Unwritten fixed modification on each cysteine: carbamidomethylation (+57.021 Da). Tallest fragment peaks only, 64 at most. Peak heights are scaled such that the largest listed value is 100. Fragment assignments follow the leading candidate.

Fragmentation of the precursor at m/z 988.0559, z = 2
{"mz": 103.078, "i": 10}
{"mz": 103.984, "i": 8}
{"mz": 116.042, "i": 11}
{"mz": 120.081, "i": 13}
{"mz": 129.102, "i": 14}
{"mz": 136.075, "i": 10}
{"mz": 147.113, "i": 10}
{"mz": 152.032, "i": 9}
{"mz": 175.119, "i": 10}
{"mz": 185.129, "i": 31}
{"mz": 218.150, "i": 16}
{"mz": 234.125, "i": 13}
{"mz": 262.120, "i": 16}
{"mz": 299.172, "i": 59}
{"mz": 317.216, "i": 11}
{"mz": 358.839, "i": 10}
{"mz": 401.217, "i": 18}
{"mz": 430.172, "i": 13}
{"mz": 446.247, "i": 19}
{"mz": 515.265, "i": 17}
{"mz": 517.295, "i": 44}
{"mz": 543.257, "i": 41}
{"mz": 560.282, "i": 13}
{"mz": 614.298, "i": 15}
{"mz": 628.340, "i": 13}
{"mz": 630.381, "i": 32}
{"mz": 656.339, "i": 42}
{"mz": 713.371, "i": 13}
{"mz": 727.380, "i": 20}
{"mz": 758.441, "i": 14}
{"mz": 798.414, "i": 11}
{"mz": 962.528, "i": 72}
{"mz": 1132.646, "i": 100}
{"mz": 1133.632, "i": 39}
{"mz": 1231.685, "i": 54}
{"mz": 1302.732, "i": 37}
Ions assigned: 147.11 = y1 +K; 218.15 = y2 +A; 317.22 = y3 +V; 517.30 = y5 +AE; 630.38 = y6 +L; 758.44 = y8 +GA; 962.53 = y10 +GF; 1132.65 = y12 +GL; 1231.69 = y13 +V; 1302.73 = y14 +A; 185.13 = b2 +LA; 299.17 = b3 +N; 446.25 = b4 +F; 560.28 = b6 +GG; 129.10 = y1-H2O; 543.26 = b6-NH3; 656.34 = b7-NH3; 727.38 = b8-NH3; 234.13 = int(NF-CO); 262.12 = int(NF); 120.08 = immonium F
Likeliest peptide: LANFGGLAVGLGFGALAEVAK
Confidence in the match: 0.99
Modified residues: none
Precursor mass error: +1.7 ppm
Share of listed intensity explained: 77%
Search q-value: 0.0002
Source protein: Atypical kinase COQ8A, mitochondrial (COQ8A, Q8NI60)
Position in protein: 214-234
Measured neutral mass: 1974.097 Da
Order not fixed by the main ion series: L1-A2, G10-L11, G12-F13, G14-A15, A17-E18

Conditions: Species sampled: Homo sapiens. The sample: run type: fraction series; material: kidney cortex biopsy, pooled; fraction: gel slice 13. The digest was prepared with trypsin. Instrument | Q Exactive HF.